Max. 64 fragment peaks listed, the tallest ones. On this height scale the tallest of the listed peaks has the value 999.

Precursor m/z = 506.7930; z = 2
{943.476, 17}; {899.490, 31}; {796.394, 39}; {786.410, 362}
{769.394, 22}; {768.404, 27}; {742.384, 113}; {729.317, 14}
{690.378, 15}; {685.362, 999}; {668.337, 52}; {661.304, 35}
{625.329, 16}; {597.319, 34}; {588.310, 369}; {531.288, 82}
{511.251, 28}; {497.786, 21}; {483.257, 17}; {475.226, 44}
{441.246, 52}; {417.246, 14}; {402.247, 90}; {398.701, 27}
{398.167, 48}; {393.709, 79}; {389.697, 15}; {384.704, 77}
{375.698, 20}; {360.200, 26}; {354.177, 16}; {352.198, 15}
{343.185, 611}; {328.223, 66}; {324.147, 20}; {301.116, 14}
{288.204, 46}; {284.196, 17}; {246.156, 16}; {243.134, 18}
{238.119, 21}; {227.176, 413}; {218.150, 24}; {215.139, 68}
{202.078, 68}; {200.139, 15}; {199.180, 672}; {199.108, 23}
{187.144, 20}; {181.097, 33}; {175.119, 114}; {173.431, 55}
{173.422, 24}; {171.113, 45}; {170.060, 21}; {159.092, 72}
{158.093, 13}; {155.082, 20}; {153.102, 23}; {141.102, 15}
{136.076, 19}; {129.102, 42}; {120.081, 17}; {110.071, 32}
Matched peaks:
175.119 y1 +R
288.204 y2 +I
402.247 y3 +N
531.288 y4 +E
588.310 y5 +G
685.362 y6 +P
343.185 y6^2+
786.410 y7 +T
393.709 y7^2+
899.490 y8 +L
227.176 b2 +LL
328.223 b3 +T
158.093 y1-17
668.337 y6-17
768.404 y7-18
384.704 y7-18^2+
441.246 y8-18^2+
199.180 a2
497.786 parent-18^2+
155.082 int. PG
171.113 int. TP-28
181.097 int. TP-18
187.144 int. LT-28
199.108 int. TP
215.139 int. LT
301.116 int. GEN
398.167 int. PGEN
511.251 int. PGENI
Leading candidate: LLTPGENIR - 99%
Mods: none; Molecular formula: C44H77N13O14; Precursor error: +0.2 ppm; Matched intensity: 81%; Bond coverage: 8 of 8; Order not fixed by the main ion series: none

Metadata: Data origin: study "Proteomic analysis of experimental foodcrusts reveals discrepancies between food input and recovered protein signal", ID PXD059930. Salmon, beef fat and beetroot were mixed in 20% steps (21 mixtures), cooked repeatedly in ceramic vessels and the charred foodcrust was sampled after the 1st, 5th and 9th cooking and after 52 days of burial. Proteomics tested how well the recovered proteins reflect the food input. This deposit holds a few food reference runs and a foodcrust run. Digestion: trypsin. Acquisition: HCD on Orbitrap Fusion.